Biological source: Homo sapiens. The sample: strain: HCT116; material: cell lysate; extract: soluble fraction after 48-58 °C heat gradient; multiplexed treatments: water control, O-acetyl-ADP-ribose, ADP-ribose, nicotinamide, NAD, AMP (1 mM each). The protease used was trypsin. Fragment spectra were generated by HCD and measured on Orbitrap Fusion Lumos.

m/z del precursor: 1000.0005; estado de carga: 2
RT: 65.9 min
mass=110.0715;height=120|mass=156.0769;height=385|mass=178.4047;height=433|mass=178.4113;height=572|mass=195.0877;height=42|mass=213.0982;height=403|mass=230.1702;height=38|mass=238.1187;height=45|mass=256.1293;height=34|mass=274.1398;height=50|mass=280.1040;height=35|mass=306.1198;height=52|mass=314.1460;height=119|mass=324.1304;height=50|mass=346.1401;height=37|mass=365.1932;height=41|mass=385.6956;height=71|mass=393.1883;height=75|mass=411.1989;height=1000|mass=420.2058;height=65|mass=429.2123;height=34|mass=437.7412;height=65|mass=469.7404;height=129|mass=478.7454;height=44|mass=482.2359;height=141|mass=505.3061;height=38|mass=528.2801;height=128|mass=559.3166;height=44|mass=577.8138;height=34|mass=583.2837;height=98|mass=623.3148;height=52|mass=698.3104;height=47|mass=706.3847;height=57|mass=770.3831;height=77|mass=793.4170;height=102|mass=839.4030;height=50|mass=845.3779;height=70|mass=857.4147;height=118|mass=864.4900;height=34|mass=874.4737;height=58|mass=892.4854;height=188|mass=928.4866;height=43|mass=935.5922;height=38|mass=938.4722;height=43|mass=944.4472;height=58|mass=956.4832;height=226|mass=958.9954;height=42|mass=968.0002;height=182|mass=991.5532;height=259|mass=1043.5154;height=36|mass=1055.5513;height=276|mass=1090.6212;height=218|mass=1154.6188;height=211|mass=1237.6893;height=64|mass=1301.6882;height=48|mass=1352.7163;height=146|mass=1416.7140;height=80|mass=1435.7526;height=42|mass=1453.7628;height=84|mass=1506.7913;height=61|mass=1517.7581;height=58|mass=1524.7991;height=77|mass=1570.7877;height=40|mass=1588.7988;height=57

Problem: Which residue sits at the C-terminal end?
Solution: Histidine (H)

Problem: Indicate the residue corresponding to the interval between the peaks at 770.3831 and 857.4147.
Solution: The spacing of 87.0316 matches serine (S), whose residue mass is 87.0320.

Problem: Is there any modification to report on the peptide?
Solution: Yes, the peptide has a TMTpro tag on the N-terminus and oxidation on M2.

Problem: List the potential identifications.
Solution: (tmtpro)-GM(ox)NFSVVVFDTAPTGH (0.99)

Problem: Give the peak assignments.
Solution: 110.0715 is imm. H, 156.0769 is y1+, 195.0877 is y2-H2O+, 213.0982 is y2+, 238.1187 is int PTG-H2O, 256.1293 is int PTG, 314.1460 is y3+, 393.1883 is y4-H2O+, 411.1989 is y4+, 482.2359 is y5+, 559.3166 is b3-CH4SO+, 583.2837 is y6+, 623.3148 is b3+, 698.3104 is y7+, 706.3847 is b4-CH4SO+, 770.3831 is b4+, 793.4170 is b5-CH4SO+, 839.4030 is b5-H2O+, 845.3779 is y8+, 857.4147 is b5+, 892.4854 is b6-CH4SO+, 928.4866 is a6+, 938.4722 is b6-H2O+, 944.4472 is y9+, 956.4832 is b6+, 968.0002 is parent-CH4SO++, 991.5532 is b7-CH4SO+, 1043.5154 is y10+, 1055.5513 is b7+, 1090.6212 is b8-CH4SO+, 1154.6188 is b8+, 1237.6893 is b9-CH4SO+, 1301.6882 is b9+, 1352.7163 is b10-CH4SO+, 1416.7140 is b10+, 1453.7628 is b11-CH4SO+, 1517.7581 is b11+, 1524.7991 is b12-CH4SO+, 1570.7877 is b12-H2O+, 1588.7988 is b12+

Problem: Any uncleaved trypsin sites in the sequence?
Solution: The peptide contains none.

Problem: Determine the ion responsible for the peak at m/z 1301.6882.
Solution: The peak at m/z 1301.6882 belongs to b9+, i.e. the first 9 residues (GMNFSVVVF), charge 1+.

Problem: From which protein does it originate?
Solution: ATPase GET3 (GET3, O43681), residues 157 to 172.